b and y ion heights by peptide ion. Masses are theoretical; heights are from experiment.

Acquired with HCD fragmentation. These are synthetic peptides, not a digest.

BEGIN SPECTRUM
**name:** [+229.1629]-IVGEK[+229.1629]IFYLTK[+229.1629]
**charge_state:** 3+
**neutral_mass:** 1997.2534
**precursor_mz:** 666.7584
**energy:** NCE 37
m/z	int	Ion
343.254	629	b1
376.276	350	y1
442.323	280	b2
477.323	500	y2
493.326	500	b5(2+)
499.344	70	b3
549.868	619	b6(2+)
590.407	430	y3
623.402	649	b7(2+)
628.387	210	b4
685.944	280	y7(2+)
704.934	549	b8(2+)
750.466	80	y8(2+)
753.471	539	y4
761.476	390	b9(2+)
778.976	539	y9(2+)
812.000	170	b10(2+)
828.510	999	y10(2+)
900.539	599	y5
985.645	40	b5
1013.623	180	y6
1098.729	50	b6
1245.797	50	b7
1370.881	20	y7
1408.860	60	b8
1499.924	80	y8
1521.944	40	b9
END SPECTRUM

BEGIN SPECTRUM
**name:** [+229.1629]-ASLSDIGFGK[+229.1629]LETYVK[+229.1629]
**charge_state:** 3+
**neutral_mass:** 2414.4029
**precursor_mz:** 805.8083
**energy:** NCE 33
m/z	int	Ion
301.207	400	b1
376.276	999	y1
388.239	200	b2
475.344	200	y2
501.323	200	b3
638.407	200	y3
698.434	400	y8(2+)
703.382	999	b5
717.922	599	b10(2+)
739.455	400	y4
774.464	400	b11(2+)
800.479	799	y10(2+)
838.985	400	b12(2+)
857.021	999	y11(2+)
868.498	200	y5
958.051	200	y13(2+)
1020.556	400	b8
1058.109	200	y15(2+)
END SPECTRUM

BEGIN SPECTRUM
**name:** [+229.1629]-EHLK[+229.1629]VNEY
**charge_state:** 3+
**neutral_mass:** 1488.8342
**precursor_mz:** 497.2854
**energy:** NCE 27
m/z	int	Ion
182.081	140	y1
248.639	109	b2(2+)
305.182	78	b3(2+)
311.124	47	y2
359.213	78	b1
425.167	78	y3
483.810	999	b4(2+)
496.272	468	b2
497.792	47	y6(2+)
524.235	16	y4
533.345	827	b5(2+)
590.366	687	b6(2+)
609.356	31	b3
654.887	484	b7(2+)
881.493	140	y5
994.577	31	y6
END SPECTRUM

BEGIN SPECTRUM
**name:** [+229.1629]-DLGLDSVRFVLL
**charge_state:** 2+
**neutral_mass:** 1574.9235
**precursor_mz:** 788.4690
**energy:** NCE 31
m/z	int	Ion
245.186	110	y2
345.197	569	b1
458.281	200	b2
515.303	120	b3
543.311	400	b8(2+)
616.845	120	b9(2+)
628.387	160	b4
647.424	40	y5
666.380	490	b10(2+)
722.922	769	b11(2+)
743.414	979	b5
746.492	60	y6
830.446	110	b6
833.524	999	y7
929.514	80	b7
948.551	100	y8
1061.635	40	y9
1118.657	240	y10
1231.741	320	y11
END SPECTRUM

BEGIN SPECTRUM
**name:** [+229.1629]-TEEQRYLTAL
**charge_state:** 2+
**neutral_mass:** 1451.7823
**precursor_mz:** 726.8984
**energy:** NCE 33
m/z	int	Ion
132.102	100	y1
203.139	220	y2
304.187	140	y3
331.218	260	b1
437.235	569	b5(2+)
460.260	400	b2
518.767	230	b6(2+)
575.309	410	b7(2+)
589.303	809	b3
625.833	729	b8(2+)
661.351	999	b9(2+)
717.362	180	b4
736.435	70	y6
864.494	509	y7
873.463	30	b5
993.536	200	y8
1036.526	20	b6
1122.579	190	y9
1149.610	50	b7
1250.658	30	b8
END SPECTRUM

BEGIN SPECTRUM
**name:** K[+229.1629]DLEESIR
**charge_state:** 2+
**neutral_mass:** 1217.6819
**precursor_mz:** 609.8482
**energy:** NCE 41
m/z	int	Ion
175.119	999	y1
288.203	130	y2
358.213	50	b4(2+)
375.235	300	y3
473.292	689	b2
504.278	240	y4
586.376	210	b3
633.320	40	y5
715.419	380	b4
746.404	599	y6
844.461	180	b5
861.431	60	y7
931.493	210	b6
END SPECTRUM

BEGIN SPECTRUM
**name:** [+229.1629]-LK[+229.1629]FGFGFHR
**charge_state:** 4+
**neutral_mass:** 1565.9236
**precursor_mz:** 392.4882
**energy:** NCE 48
m/z	int	Ion
156.593	240	y2(2+)
175.119	999	y1
230.127	60	y3(2+)
258.638	20	y4(2+)
312.178	490	y2
343.254	460	b1
350.760	999	b2(2+)
424.294	260	b3(2+)
452.805	230	b4(2+)
459.246	90	y3
516.268	200	y4
526.339	10	b5(2+)
663.336	10	y5
720.358	20	y6
END SPECTRUM

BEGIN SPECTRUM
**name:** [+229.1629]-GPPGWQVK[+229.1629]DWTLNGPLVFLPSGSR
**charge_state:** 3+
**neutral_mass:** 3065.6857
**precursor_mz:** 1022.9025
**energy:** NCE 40
m/z	int	Ion
175.119	170	y1
252.132	20	y5(2+)
262.151	20	y2
287.192	400	b1
319.172	40	y3
384.244	130	b2
406.204	40	y4
503.257	460	y5
538.319	130	b4
616.341	150	y6
654.895	130	b8(2+)
712.409	679	b9(2+)
724.398	160	b5
763.410	230	y7
805.448	110	b10(2+)
852.457	200	b6
855.972	190	b11(2+)
862.478	130	y8
912.514	90	b12(2+)
951.525	120	b7
969.536	170	b13(2+)
975.562	40	y9
998.046	140	b14(2+)
1046.573	30	b15(2+)
1058.591	30	y17(2+)
1072.615	200	y10
1103.115	60	b16(2+)
1129.636	999	y11
1152.649	70	b17(2+)
1243.679	170	y12
1342.232	20	y22(2+)
1356.763	100	y13
1457.811	90	y14
1643.890	130	y15
1758.917	30	y16
END SPECTRUM

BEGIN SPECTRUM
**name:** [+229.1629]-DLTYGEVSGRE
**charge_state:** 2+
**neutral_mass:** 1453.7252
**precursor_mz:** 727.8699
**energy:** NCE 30
m/z	int	Ion
148.060	60	y1
304.162	40	y2
345.197	999	b1
361.183	90	y3
448.215	130	y4
458.281	380	b2
547.283	450	y5
559.329	360	b3
654.343	639	b10(2+)
676.326	40	y6
722.392	200	b4
733.348	200	y7
779.414	130	b5
896.411	160	y8
908.456	400	b6
997.458	180	y9
1007.525	170	b7
1094.557	70	b8
1110.543	300	y10
END SPECTRUM

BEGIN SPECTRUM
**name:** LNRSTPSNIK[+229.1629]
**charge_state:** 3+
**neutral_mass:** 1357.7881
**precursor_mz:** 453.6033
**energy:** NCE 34
m/z	int	Ion
228.134	20	b2
245.184	20	y2(2+)
286.661	10	b5(2+)
335.188	30	b6(2+)
376.276	999	y1
378.704	20	b7(2+)
384.235	30	b3
394.247	40	y5(2+)
435.725	30	b8(2+)
471.267	20	b4
489.360	250	y2
492.267	10	b9(2+)
566.338	10	y8(2+)
572.315	300	b5
603.403	150	y3
623.359	50	y9(2+)
690.435	80	y4
756.400	90	b7
870.443	220	b8
END SPECTRUM